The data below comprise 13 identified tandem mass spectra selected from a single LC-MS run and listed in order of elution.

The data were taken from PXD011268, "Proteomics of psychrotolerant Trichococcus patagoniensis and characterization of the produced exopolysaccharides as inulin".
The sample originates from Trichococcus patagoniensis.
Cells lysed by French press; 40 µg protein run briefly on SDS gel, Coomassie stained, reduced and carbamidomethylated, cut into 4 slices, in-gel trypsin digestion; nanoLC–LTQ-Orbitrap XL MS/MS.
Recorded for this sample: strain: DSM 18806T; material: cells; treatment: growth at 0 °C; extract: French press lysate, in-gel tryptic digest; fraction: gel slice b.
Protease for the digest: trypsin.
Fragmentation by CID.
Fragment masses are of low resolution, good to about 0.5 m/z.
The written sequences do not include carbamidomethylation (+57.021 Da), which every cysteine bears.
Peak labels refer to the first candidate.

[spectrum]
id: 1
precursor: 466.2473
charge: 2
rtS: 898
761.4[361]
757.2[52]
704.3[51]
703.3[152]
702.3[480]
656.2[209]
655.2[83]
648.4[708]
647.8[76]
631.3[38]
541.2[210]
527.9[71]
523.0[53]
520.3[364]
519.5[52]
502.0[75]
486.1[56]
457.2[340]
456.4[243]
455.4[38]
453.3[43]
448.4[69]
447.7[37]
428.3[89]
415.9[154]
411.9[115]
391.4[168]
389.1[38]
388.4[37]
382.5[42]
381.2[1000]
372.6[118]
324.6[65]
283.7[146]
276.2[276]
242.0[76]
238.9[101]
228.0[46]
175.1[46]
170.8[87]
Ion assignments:
y1+	175.1
y2+	276.2
y3+	391.4
y4+	520.3
y5+	648.4
y5++	324.6
y6+	761.4
y6++	381.2
b5+	541.2
b6+	656.2
b7+	757.2
y5-NH3+	631.3
p-H2O++	457.2
Top candidate: GIIQEDTR (prob. 0.99)
PTMs: none | Error: +3.2 ppm | Bond coverage: 6 of 7 | Protein match: Asparagine--tRNA ligase (asnS, A0A2T5ILL7)

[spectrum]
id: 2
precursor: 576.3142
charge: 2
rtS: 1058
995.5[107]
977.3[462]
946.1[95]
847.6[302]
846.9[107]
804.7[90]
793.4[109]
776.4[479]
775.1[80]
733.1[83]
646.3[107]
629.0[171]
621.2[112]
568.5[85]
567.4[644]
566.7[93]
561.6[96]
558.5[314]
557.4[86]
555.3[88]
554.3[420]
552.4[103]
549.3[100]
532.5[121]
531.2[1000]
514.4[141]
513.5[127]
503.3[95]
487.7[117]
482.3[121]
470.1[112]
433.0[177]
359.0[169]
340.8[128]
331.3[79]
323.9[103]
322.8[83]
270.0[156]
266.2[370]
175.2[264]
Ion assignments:
y1+	175.2
y2+	331.3
y4+	531.2
y5+	646.3
y5++	323.9
y6+	793.4
y7++	433.0
y8++	482.3
b4+	359.0
b6+	621.2
b9+	977.3
b3-H2O+	270.0
p-H2O++	567.4
Top candidate: STVAFDTVRR (prob. 0.99)
PTMs: none | Error: +3.8 ppm | Bond coverage: 7 of 9 | Protein match: Cysteine--tRNA ligase (cysS, A0A2T5IJH0)

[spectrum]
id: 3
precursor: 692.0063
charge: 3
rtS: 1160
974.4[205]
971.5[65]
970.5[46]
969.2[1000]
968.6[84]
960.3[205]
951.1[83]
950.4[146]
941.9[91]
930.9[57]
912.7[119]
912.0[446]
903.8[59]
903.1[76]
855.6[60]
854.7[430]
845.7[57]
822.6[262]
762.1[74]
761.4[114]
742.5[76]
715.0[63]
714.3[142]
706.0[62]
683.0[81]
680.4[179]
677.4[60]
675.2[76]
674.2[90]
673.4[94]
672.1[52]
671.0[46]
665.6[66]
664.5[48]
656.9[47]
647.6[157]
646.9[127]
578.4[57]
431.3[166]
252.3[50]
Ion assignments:
y3+	431.3
y6+	762.1
y12++	761.4
y14++	854.7
y15++	912.0
y16++	969.2
b11++	656.9
b12++	714.3
b14++	822.6
b16++	950.4
y8-H2O+	974.4
b6-NH3+	683.0
Top candidate: HNDGEFIIRTEDTDQKR (prob. 0.99)
PTMs: none | Error: +4.6 ppm | Bond coverage: 8 of 16 | Protein match: Glutamate--tRNA ligase (gltX, A0A2T5IJI4)

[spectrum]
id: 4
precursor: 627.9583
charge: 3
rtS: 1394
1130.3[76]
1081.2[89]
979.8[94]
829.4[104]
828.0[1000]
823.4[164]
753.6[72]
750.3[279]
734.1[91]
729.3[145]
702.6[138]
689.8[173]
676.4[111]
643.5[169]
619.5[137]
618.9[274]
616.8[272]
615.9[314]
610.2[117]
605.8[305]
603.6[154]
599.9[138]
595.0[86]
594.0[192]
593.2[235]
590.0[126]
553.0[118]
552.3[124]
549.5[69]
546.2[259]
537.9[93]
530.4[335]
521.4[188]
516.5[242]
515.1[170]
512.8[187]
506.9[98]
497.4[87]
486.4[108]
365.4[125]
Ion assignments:
y5+	619.5
y6+	676.4
y7+	823.4
y10+	1130.3
y13+++	506.9
y14++	828.0
b3+	365.4
b9++	530.4
b12++	689.8
y4-H2O+	486.4
b9-H2O++	521.4
Top candidate: NIHYSHSGYFGDDITR (prob. 0.90)
PTMs: none | Error: +4.7 ppm | Bond coverage: 7 of 15 | Protein match: CvpA family protein (C8U37_10541, A0A2T5IMU3)

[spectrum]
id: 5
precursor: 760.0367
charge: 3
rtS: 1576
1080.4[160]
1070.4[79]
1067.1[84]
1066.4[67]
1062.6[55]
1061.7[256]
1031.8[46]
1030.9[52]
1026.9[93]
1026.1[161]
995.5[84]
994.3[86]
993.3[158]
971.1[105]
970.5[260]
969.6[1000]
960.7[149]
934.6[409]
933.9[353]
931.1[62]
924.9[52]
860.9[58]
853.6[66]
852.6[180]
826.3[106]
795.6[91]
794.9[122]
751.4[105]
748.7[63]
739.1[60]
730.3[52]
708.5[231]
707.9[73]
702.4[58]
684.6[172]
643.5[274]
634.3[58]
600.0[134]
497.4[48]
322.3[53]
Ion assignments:
y9+	993.3
y9++	497.4
y10+	1080.4
y13++	751.4
y14++	794.9
y15++	852.6
y16++	933.9
y17++	969.6
y18++	1026.1
y18+++	684.6
y19++	1061.7
b10+	1070.4
b11++	600.0
b12++	643.5
b17++	931.1
b18++	995.5
b19++	1030.9
b20++	1066.4
y16-H2O++	924.9
b12-H2O++	634.3
y9+ 13C	994.3
Top candidate: GVAIAYDSRHQSPEFAMEAAK (prob. 0.99)
PTMs: none | Error: +1.5 ppm | Bond coverage: 14 of 20 | Protein match: Phosphoglucomutase (C8U37_106131, A0A2T5IMG8)

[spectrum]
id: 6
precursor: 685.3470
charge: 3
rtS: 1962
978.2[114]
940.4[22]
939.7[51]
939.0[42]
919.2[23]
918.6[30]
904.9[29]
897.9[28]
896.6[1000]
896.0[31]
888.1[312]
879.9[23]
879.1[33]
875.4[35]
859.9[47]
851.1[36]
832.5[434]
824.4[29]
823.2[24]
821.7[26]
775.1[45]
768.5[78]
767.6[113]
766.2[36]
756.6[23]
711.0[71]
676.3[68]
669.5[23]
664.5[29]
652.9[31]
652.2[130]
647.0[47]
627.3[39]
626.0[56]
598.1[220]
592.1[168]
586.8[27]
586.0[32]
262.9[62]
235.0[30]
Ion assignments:
y12++	626.0
y15++	767.6
y17++	896.6
y17+++	598.1
y18++	978.2
b17++	919.2
y17-H2O+++	592.1
y8+ or y16++	832.5
Top candidate: VYQENGLEAAFSQAKAEAK (prob. 0.90)
PTMs: none | Error: +3.7 ppm | Bond coverage: 5 of 18 | Protein match: Biotin carboxylase (C8U37_10971, A0A2T5IKF4)

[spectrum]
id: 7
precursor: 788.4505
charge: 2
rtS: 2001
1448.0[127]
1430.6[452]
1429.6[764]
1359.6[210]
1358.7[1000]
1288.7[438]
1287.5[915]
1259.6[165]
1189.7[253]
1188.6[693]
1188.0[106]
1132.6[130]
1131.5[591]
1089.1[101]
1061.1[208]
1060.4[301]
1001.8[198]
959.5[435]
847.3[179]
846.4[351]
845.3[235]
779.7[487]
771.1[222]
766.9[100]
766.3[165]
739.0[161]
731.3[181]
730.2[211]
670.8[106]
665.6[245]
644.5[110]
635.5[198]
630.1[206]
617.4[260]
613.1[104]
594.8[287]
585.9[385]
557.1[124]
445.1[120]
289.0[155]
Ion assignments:
y3+	289.0
y7+	617.4
y8+	730.2
y9+	845.3
y13++	665.6
y14++	739.0
b7+	846.4
b8+	959.5
b9+	1060.4
b10+	1131.5
b11+	1188.6
b11++	594.8
b12+	1287.5
b12++	644.5
b13+	1358.7
b14+	1429.6
b5-H2O+	557.1
a12+	1259.6
y5+ or b4-NH3+	445.1
p-H2O++	779.7
b7+ 13C	847.3
b10+ 13C	1132.6
b11+ 13C	1189.7
b12+ 13C	1288.7
b13+ 13C	1359.6
b14+ 13C	1430.6
Top candidate: VFNTIRDLTAGVAAK (prob. 0.99)
PTMs: none | Error: +5.3 ppm | Bond coverage: 11 of 14 | Protein match: Ribonucleoside-triphosphate reductase class III catalytic subunit (C8U37_11194, A0A2T5IJN1)

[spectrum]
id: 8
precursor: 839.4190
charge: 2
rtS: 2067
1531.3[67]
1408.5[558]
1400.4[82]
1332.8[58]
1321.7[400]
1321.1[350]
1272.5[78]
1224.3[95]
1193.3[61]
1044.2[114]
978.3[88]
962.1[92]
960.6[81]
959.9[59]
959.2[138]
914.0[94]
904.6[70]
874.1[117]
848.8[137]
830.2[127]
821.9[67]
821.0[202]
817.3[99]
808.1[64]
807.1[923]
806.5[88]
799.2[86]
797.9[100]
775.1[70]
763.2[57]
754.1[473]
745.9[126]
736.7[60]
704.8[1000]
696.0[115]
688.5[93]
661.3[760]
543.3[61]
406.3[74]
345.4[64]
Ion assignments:
y8+	962.1
y10+	1224.3
y11+	1321.7
y11++	661.3
y12+	1408.5
y12++	704.8
y13++	754.1
b10+	1044.2
b12+	1272.5
b13+	1400.4
b14+	1531.3
p-H2O++	830.2
Top candidate: GLVSPDM(ox)LTNDIQMK (prob. 0.90); alternatively GLVSPDMLTNDIQM(ox)K (prob. 0.10)
These differ only in where the modification sits.
PTMs: oxidation on M7 | Error: +7.2 ppm | Bond coverage: 9 of 14 | Protein match: Trigger factor (tig, A0A2T5ILQ5)

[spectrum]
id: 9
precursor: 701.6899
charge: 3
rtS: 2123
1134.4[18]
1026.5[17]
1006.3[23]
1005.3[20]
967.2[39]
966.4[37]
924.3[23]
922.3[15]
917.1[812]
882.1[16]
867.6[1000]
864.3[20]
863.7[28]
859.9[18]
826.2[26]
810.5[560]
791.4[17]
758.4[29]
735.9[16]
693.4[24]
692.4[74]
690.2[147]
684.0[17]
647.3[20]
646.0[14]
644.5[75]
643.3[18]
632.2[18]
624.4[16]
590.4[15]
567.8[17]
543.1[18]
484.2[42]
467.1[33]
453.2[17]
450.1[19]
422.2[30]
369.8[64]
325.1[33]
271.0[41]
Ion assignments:
y11++	647.3
y14++	810.5
y15++	867.6
y16++	917.1
y17++	966.4
b5+	484.2
b9+	924.3
b5-NH3+	467.1
b10-H2O+	1005.3
Top candidate: GNVVNPDDIVERYGADTLR (prob. 0.90)
PTMs: none | Error: +4.1 ppm | Bond coverage: 6 of 18 | Protein match: Leucine--tRNA ligase (leuS, A0A2T5IKM5)

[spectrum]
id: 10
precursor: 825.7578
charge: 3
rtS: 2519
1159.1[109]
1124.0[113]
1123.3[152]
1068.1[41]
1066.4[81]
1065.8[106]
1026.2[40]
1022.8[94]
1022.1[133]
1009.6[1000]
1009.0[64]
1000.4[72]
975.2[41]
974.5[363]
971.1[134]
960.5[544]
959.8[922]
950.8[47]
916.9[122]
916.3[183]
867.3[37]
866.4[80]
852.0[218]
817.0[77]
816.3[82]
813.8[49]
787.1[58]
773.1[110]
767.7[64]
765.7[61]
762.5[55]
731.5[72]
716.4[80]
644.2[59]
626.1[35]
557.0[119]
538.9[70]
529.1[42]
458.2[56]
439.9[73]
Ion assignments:
y16++	852.0
y17++	916.3
y18++	959.8
y19++	1009.6
y20++	1066.4
y21++	1124.0
y22++	1159.1
b5+	458.2
b7+	644.2
y15++ or a9+	816.3
Top candidate: SAADLVSEATVSVVTLPNDDMKGR (prob. 0.90)
PTMs: none | Error: +7.8 ppm | Bond coverage: 7 of 23 | Protein match: Ribonuclease Y (rny, A0A2T5ILG4)

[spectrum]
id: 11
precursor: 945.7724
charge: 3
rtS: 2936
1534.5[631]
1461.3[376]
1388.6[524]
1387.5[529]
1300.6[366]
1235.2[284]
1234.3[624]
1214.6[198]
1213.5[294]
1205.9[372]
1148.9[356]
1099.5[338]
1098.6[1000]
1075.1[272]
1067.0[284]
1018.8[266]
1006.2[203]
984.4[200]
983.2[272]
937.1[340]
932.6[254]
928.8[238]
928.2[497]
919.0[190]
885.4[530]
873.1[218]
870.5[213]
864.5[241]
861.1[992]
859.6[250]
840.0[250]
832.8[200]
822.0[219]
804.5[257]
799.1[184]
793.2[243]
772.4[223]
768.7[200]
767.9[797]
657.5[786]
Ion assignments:
y7+	870.5
b14++	804.5
b15++	840.0
b17++	983.2
b18++	1018.8
b20++	1148.9
b21++	1205.9
Top candidate: FNEKM(ox)VEEGQQAEAAWTALFNDYK (prob. 0.90)
PTMs: oxidation on M5 | Error: +3.4 ppm | Bond coverage: 6 of 23 | Protein match: Transketolase (C8U37_12017, A0A2T5ID67)

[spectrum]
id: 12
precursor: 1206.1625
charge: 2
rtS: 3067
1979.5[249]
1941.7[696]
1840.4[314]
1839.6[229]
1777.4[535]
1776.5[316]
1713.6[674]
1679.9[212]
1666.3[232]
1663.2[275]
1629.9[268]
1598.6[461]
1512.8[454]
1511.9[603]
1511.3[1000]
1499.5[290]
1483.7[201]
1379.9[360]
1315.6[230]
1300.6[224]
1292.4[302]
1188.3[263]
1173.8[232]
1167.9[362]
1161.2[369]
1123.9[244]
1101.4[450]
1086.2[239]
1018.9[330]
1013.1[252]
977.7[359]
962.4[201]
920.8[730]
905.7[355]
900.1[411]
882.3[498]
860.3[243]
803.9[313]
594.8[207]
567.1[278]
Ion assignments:
y8+	860.3
y10+	1101.4
y12+	1315.6
y15+	1598.6
y16+	1713.6
y18+	1941.7
b9+	900.1
y18-H2O++	962.4
b6-H2O+	567.1
b9-H2O+	882.3
b13-H2O+	1292.4
Top candidate: ALATIDLDSPVTLQLDELAVEGK (prob. 0.90)
PTMs: none | Error: +10.8 ppm | Bond coverage: 7 of 22 | Protein match: DNA polymerase I (polA, A0A2T5IQV1)

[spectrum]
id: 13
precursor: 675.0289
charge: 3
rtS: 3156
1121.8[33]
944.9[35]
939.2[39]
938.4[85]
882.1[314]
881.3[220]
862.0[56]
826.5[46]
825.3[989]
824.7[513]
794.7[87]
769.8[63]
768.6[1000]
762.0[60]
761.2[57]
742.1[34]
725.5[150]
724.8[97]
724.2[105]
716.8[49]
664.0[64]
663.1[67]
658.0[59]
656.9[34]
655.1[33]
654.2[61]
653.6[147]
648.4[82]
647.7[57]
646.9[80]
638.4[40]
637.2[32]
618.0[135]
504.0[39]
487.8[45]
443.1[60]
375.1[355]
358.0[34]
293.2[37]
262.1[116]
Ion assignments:
y9++	504.0
y10+	1121.8
y11++	618.0
y13++	724.8
y14++	768.6
y16++	881.3
y17++	938.4
b2+	262.1
b3+	375.1
b12++	637.2
a6+	648.4
b15++ or y15++	825.3
Top candidate: M(ox)NLLSTLLDNAAYNVARK (prob. 0.99)
PTMs: oxidation on M1 | Error: +4.0 ppm | Bond coverage: 9 of 17 | Protein match: Phenylalanine--tRNA ligase beta subunit (pheT, A0A2T5IKM8)